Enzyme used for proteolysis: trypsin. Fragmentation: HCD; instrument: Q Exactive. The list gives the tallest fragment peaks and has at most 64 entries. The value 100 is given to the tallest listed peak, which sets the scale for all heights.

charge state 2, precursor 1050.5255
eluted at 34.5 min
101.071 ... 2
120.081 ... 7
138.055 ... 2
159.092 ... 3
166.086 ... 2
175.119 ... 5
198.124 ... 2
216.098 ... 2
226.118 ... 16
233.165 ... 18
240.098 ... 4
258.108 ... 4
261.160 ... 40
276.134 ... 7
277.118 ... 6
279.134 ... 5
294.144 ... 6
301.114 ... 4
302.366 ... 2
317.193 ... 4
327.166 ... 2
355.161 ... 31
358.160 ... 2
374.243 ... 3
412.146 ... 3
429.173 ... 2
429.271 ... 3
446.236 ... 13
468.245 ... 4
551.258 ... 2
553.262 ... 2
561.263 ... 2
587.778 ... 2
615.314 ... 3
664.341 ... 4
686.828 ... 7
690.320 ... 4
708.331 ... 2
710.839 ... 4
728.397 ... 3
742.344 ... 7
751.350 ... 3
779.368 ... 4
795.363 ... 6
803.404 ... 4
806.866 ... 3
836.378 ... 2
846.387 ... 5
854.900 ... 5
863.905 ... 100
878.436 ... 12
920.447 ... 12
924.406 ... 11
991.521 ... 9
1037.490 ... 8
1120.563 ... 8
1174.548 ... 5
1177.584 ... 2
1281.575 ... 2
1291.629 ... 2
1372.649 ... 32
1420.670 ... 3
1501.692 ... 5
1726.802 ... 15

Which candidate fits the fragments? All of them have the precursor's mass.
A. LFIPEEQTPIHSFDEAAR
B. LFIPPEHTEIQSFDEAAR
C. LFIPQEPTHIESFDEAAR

Answer: C

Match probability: 99%
Identified fragments:
y_1	175.119
y_3	317.193
y_4	446.236
y_5	561.263
y_6	708.331
y_7	795.363
y_8	924.406
y_9	1037.490
y_10	1174.548
y_10++	587.778
y_12	1372.649
y_12++	686.828
y_13	1501.692
y_13++	751.350
y_15	1726.802
y_15++	863.905
y_16++	920.447
b_2	261.160
b_3	374.243
b_6	728.397
y_6-H2O	690.320
y_13-H2O++	742.344
y_14-NH3++	806.866
y_15-H2O++	854.900
a_2	233.165
internal-PQ-CO	198.124
internal-PQ	226.118
internal-QE-H2O	240.098
internal-QE	258.108
internal-PQE	355.161
internal-IPQE	468.245
internal-PQEPT	553.262
Imm-Q	101.071
Imm-F	120.081